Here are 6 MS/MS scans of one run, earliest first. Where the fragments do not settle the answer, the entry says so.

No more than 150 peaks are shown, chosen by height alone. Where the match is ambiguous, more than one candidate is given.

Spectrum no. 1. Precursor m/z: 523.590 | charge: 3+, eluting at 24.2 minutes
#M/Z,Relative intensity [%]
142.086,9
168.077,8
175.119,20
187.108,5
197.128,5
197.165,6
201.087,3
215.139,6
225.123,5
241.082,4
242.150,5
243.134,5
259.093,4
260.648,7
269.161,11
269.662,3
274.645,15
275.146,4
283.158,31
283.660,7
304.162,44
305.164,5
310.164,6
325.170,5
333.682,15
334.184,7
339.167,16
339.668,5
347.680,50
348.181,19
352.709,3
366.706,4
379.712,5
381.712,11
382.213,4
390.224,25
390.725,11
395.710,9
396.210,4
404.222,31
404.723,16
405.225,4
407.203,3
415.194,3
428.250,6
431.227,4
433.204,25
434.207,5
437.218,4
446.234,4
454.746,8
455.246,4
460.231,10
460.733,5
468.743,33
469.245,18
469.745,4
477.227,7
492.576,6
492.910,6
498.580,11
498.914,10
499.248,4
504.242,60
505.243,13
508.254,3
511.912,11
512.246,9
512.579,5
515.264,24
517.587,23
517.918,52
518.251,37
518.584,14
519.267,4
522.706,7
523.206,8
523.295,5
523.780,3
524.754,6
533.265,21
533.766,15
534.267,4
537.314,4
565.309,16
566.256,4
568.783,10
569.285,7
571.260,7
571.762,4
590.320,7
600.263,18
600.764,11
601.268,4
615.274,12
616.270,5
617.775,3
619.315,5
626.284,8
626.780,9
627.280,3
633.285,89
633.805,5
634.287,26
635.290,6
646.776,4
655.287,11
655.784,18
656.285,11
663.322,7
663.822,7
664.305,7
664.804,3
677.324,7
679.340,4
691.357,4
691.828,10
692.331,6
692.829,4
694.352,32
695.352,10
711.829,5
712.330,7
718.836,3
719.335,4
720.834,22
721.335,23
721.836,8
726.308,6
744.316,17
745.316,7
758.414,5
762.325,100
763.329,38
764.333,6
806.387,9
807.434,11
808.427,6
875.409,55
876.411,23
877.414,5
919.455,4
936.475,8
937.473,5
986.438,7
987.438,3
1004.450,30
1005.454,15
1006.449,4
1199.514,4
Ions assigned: 175.12: y1, 304.16: y2, 433.20: y3, 504.24: y4, 633.29: y5, 762.33: y6, 875.41: y7, 1004.45: y8, 571.26: y9^2, 691.83: y11^2, 428.25: b3, 565.31: b4, 283.16: b4^2, 694.35: b5, 347.68: b5^2, 807.43: b6, 404.22: b6^2, 936.48: b7, 468.74: b7^2, 533.27: b8^2, 568.78: b9^2, 415.19: y3-18, 615.27: y5-18, 744.32: y6-18, 986.44: y8-18, 626.28: y10-18^2, 626.78: y10-17^2, 142.09: b2-17^2, 274.65: b4-17^2, 677.32: b5-17, 339.17: b5-17^2, 395.71: b6-17^2, 919.46: b7-17, 460.23: b7-17^2, 537.31: a4, 517.59: precursor-18^3, 517.92: precursor-17^3, 201.09: internal EA, 215.14: internal EL-28, 225.12: internal EL-18, 241.08: internal EE-18, 242.15: internal LQ, 243.13: internal EL, 259.09: internal EE, 508.25: internal LQHE, 275.15: b4-17^2 M+1, 283.66: b4^2 M+1, 305.16: y2 M+1, 339.67: b5-17^2 M+1, 348.18: b5^2 M+1, 396.21: b6-17^2 M+1, 404.72: b6^2 M+1, 405.23: b6^2 M+2, 434.21: y3 M+1, 460.73: b7-17^2 M+1, 469.25: b7^2 M+1, 469.75: b7^2 M+2, 505.24: y4 M+1, 518.25: precursor-17^3 M+1, 518.58: precursor-17^3 M+2, 533.77: b8^2 M+1, 534.27: b8^2 M+2, 569.29: b9^2 M+1, 571.76: y9^2 M+1, 627.28: y10-17^2 M+1, 634.29: y5 M+1, 635.29: y5 M+2, 692.33: y11^2 M+1, 692.83: y11^2 M+2, 695.35: b5 M+1, 745.32: y6-18 M+1, 763.33: y6 M+1, 764.33: y6 M+2, 876.41: y7 M+1, 877.41: y7 M+2, 937.47: b7 M+1, 987.44: y8-18 M+1, 1005.45: y8 M+1, 1006.45: y8 M+2
Leading candidate: K[Carboxymethyl]LQHELEEAEER
Assignment confidence: 0.75
Measured neutral mass: 1567.748 Da

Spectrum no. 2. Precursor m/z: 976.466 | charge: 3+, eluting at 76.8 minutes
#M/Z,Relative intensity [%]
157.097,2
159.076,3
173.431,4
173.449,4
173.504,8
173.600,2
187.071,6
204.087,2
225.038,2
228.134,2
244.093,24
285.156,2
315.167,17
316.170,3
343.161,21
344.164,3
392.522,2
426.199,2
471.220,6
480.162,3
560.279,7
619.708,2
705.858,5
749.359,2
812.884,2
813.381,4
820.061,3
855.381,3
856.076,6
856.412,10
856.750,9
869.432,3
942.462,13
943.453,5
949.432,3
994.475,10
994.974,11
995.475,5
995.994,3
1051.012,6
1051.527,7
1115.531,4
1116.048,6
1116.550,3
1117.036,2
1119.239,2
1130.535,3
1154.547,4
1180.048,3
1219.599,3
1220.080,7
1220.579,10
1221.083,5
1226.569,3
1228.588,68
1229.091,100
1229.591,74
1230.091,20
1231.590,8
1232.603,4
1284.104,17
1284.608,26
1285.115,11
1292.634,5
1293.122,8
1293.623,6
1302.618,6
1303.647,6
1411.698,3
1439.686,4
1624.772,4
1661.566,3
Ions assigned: 560.28: y5, 942.46: y9, 1130.54: y11, 1231.59: y12, 1439.69: y14, 869.43: y17^2, 994.48: y19^2, 1051.01: y20^2, 1115.53: y21^2, 1180.05: y22^2, 1228.59: y23^2, 187.07: b2, 244.09: b3, 343.16: b4, 471.22: b5, 1302.62: b12, 1624.77: b15, 812.88: b15^2, 1220.08: y23-17^2, 1284.10: y24-17^2, 159.08: a2, 315.17: a4, 157.10: internal GV, 228.13: internal VQ, 285.16: internal GVQ, 316.17: a4 M+1, 344.16: b4 M+1, 813.38: b15^2 M+1, 994.97: y19^2 M+1, 995.48: y19^2 M+2, 1220.58: y23-17^2 M+1, 1221.08: y23-17^2 M+2, 1229.09: y23^2 M+1, 1229.59: y23^2 M+2, 1230.09: y23^2 M+3, 1232.60: y12 M+1, 1284.61: y24-17^2 M+1, 1285.12: y24-17^2 M+2
Leading candidate: DAGVQPEEISYINAHATSTPLGDAAENR at M+1
Assignment confidence: 0.99
Molecular formula: C123H192N36O47
Matched intensity: 79%
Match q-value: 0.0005
Measured neutral mass: 2926.376 Da (M+1 peak)
Order not shown by the fragments: D1-A2, S10-Y11, N13-A14, S18-T19, P20-D23, A24-R28

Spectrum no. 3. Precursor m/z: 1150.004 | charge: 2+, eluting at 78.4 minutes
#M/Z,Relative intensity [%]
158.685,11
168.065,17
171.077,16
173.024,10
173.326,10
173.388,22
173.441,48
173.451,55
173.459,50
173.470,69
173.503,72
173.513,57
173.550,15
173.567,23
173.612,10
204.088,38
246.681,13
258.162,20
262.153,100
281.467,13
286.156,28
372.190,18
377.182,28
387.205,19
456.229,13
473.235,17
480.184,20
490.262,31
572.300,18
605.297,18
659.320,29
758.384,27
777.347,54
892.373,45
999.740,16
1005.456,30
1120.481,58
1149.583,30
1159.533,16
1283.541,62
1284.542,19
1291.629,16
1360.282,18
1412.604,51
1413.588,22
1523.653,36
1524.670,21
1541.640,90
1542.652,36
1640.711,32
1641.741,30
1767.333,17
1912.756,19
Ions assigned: 262.15: y2, 377.18: y3, 490.26: y4, 605.30: y5, 777.35: y7, 892.37: y8, 1005.46: y9, 1120.48: y10, 1283.54: y11, 1412.60: y12, 1541.64: y13, 1640.71: y14, 286.16: b2, 387.21: b3, 659.32: b6, 758.38: b7, 473.24: y4-17, 1523.65: y13-18, 456.23: b4-18, 258.16: a2, 372.19: internal SGQV, 1284.54: y11 M+1, 1542.65: y13 M+1
Leading candidate: VWTSGQVEEYDLDGDDIN[Deamidated]SR
Assignment confidence: 0.99
Molecular formula: C97H143N25O40
Matched intensity: 52%
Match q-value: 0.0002
Measured neutral mass: 2297.993 Da
Order not shown by the fragments: V1-W2, S4-Q6, G14-D15, S19-R20

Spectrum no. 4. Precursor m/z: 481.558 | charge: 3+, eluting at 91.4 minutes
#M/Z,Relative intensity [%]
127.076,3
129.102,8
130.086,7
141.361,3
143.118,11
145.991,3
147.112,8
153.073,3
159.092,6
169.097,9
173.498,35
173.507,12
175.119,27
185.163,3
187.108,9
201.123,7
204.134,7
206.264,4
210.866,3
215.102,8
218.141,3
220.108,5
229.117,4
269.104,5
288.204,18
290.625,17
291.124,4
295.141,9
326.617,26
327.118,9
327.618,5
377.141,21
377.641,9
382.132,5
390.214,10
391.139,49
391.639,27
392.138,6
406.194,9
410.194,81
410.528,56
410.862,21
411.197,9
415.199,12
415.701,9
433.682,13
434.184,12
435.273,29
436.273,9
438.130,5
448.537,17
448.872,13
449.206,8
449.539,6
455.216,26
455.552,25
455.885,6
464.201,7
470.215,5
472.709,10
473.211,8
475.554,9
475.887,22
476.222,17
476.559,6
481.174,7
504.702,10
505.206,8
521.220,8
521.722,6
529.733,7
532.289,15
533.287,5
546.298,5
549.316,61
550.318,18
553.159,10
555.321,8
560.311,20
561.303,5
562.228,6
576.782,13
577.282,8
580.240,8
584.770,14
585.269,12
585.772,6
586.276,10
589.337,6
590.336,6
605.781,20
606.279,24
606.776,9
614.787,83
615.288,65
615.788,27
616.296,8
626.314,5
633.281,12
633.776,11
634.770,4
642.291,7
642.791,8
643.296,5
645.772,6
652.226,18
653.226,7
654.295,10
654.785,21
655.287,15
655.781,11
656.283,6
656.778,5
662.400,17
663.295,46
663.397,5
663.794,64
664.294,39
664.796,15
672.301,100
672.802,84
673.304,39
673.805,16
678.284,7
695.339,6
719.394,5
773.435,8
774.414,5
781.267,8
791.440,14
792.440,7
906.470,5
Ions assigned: 175.12: y1, 288.20: y2, 435.27: y3, 218.14: y3^2, 549.32: y4, 662.40: y5, 791.44: y6, 472.71: y7^2, 529.73: y8^2, 614.79: y10^2, 410.19: y10^3, 672.30: y11^2, 448.54: y11^3, 215.10: b2, 652.23: b6, 781.27: b7, 532.29: y4-17, 773.44: y6-18, 774.41: y6-17, 464.20: y7-17^2, 521.22: y8-17^2, 605.78: y10-18^2, 606.28: y10-17^2, 663.30: y11-18^2, 663.79: y11-17^2, 187.11: a2, 475.55: precursor-18^3, 475.89: precursor-17^3, 438.13: internal GLND[Cation:Ca], 410.53: y10^3 M+1, 410.86: y10^3 M+2, 411.20: y10^3 M+3, 436.27: y3 M+1, 448.87: y11^3 M+1, 449.21: y11^3 M+2, 449.54: y11^3 M+3, 473.21: y7^2 M+1, 476.22: precursor-17^3 M+1, 476.56: precursor-17^3 M+2, 521.72: y8-17^2 M+1, 533.29: y4-17 M+1, 550.32: y4 M+1, 606.78: y10-17^2 M+1, 615.29: y10^2 M+1, 615.79: y10^2 M+2, 653.23: b6 M+1, 663.40: y5 M+1, 664.29: y11-17^2 M+1, 664.80: y11-17^2 M+2, 672.80: y11^2 M+1, 673.30: y11^2 M+2, 673.81: y11^2 M+3, 792.44: y6 M+1
Leading candidate: VDGLNDEINFLR plus a calcium ion in place of two protons (+37.947 Da), site not determined
Assignment confidence: 0.90
Measured neutral mass: 1441.652 Da

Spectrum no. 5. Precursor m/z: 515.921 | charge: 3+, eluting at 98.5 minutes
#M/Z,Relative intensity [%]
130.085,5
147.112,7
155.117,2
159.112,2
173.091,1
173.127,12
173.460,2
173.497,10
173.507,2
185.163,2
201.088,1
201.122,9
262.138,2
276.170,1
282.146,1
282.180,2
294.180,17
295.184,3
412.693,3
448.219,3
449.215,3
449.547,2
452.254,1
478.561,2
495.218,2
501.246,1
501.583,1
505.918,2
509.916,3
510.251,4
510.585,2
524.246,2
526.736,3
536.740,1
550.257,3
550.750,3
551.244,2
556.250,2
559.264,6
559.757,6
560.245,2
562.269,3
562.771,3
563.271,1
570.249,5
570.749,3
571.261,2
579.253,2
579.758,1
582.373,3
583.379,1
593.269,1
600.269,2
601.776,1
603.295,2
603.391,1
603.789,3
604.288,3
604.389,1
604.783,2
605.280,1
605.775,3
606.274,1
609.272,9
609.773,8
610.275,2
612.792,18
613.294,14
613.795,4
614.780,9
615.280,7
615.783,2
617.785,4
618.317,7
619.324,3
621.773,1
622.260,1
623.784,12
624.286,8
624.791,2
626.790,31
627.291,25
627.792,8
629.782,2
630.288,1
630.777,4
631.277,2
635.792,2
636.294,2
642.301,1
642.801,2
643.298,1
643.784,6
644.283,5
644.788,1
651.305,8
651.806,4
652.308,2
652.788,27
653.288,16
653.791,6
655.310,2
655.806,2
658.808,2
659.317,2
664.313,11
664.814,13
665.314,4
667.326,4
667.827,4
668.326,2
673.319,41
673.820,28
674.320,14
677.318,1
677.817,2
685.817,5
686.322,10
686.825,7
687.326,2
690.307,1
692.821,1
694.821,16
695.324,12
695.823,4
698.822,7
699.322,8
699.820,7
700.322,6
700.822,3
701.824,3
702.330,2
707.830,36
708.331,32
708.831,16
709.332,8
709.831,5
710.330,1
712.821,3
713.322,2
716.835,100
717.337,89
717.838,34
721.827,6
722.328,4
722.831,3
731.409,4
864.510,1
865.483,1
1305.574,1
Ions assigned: 147.11: y1, 294.18: y2, 623.78: y11^2, 673.32: y12^2, 449.22: y12^3, 716.84: y13^2, 201.12: b2, 651.31: b6, 130.09: y1-17, 276.17: y2-18, 282.15: y5-18^2, 614.78: y11-18^2, 664.31: y12-18^2, 707.83: y13-18^2, 282.18: b3-18, 173.13: a2, 509.92: precursor-18^3, 295.18: y2 M+1, 449.55: y12^3 M+1, 510.25: precursor-18^3 M+1, 510.59: precursor-18^3 M+2, 615.28: y11-18^2 M+1, 615.78: y11-18^2 M+2, 624.29: y11^2 M+1, 624.79: y11^2 M+2, 652.31: b6 M+1, 664.81: y12-18^2 M+1, 665.31: y12-18^2 M+2, 673.82: y12^2 M+1, 674.32: y12^2 M+2, 708.33: y13-18^2 M+1, 708.83: y13-18^2 M+2, 709.33: y13-18^2 M+3, 717.34: y13^2 M+1, 717.84: y13^2 M+2
Leading candidate: LSVEALNSLTGEFK plus a calcium ion in place of two protons (+37.947 Da), site not determined
Assignment confidence: 0.40
Measured neutral mass: 1544.741 Da

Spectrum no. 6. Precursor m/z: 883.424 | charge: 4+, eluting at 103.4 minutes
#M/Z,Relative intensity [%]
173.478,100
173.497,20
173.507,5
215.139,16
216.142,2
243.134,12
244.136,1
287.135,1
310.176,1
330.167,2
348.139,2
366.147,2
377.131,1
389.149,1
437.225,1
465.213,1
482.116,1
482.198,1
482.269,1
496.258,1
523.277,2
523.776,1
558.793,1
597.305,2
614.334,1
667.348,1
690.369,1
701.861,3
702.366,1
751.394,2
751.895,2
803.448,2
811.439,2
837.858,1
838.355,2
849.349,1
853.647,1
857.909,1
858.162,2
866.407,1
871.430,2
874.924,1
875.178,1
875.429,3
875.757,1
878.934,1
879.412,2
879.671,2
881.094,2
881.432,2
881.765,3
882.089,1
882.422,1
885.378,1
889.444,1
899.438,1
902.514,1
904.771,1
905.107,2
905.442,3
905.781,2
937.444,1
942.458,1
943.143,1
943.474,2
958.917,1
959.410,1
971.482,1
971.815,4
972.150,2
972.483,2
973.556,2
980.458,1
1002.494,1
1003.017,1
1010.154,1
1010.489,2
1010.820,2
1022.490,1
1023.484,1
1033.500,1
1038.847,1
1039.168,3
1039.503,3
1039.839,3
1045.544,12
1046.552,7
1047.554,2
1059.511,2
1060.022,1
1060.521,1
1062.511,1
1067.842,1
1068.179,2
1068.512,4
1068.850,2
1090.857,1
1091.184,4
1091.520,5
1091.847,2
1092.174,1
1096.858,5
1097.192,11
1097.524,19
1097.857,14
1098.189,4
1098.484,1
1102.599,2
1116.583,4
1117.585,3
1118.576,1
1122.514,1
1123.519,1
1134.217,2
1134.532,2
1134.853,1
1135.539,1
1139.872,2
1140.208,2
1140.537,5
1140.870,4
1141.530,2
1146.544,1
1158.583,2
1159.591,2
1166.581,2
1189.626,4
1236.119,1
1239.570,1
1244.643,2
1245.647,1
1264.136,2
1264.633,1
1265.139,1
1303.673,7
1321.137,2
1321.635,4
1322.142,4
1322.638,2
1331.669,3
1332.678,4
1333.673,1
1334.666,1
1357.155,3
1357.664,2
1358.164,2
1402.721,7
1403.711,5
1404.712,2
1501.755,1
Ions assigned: 310.18: y2, 496.26: y3, 597.31: y4, 811.44: y6, 1045.54: y8, 523.28: y8^2, 1116.58: y9, 558.79: y9^2, 1244.64: y10, 1331.67: y11, 1402.72: y12, 701.86: y12^2, 751.39: y13^2, 1059.51: y18^2, 1166.58: y20^2, 1321.14: y23^2, 881.09: y23^3, 904.77: y24^3, 942.46: y25^3, 971.48: y26^3, 1038.85: y28^3, 1067.84: y29^3, 1096.86: y30^3, 1139.87: y31^3, 243.13: b2, 330.17: b3, 958.92: b18^2, 215.14: a2, 878.93: precursor-18^4, 287.14: internal ASQ, 377.13: internal SSSD, 389.15: internal LNC[Carboxymethyl], 216.14: a2 M+1, 244.14: b2 M+1, 523.78: y8^2 M+1, 702.37: y12^2 M+1, 751.90: y13^2 M+1, 881.43: y23^3 M+1, 881.77: y23^3 M+2, 905.11: y24^3 M+1, 905.44: y24^3 M+2, 905.78: y24^3 M+3, 959.41: b18^2 M+1, 971.82: y26^3 M+1, 972.15: y26^3 M+2, 972.48: y26^3 M+3, 1046.55: y8 M+1, 1047.55: y8 M+2, 1068.18: y29^3 M+1, 1068.51: y29^3 M+2, 1068.85: y29^3 M+3, 1097.19: y30^3 M+1, 1097.52: y30^3 M+2, 1097.86: y30^3 M+3, 1117.59: y9 M+1, 1140.21: y31^3 M+1, 1140.54: y31^3 M+2, 1140.87: y31^3 M+3, 1245.65: y10 M+1, 1321.64: y23^2 M+1, 1322.14: y23^2 M+2, 1322.64: y23^2 M+3, 1332.68: y11 M+1, 1333.67: y11 M+2, 1334.67: y11 M+3
Leading candidate: IESSSDSLAN[Deamidated]GHTLDLNC[Carboxymethyl]LVASQAPHTITWYK
Assignment confidence: 0.90
Molecular formula: C153H236N40O54S
Matched intensity: 45%
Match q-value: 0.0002
Measured neutral mass: 3529.667 Da
Order not shown by the fragments: S5-D6, N10-H12, T13-L14, D15-C18, P25-H26, T27-I28, Y31-K32

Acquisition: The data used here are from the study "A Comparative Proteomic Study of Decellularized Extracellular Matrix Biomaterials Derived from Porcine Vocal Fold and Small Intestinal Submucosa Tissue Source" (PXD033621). The specimen is from Sus scrofa. Sample conditions: material: vocal fold; treatment: native (not decellularized). Protein cleavage by trypsin. Spectra were acquired on Orbitrap Fusion.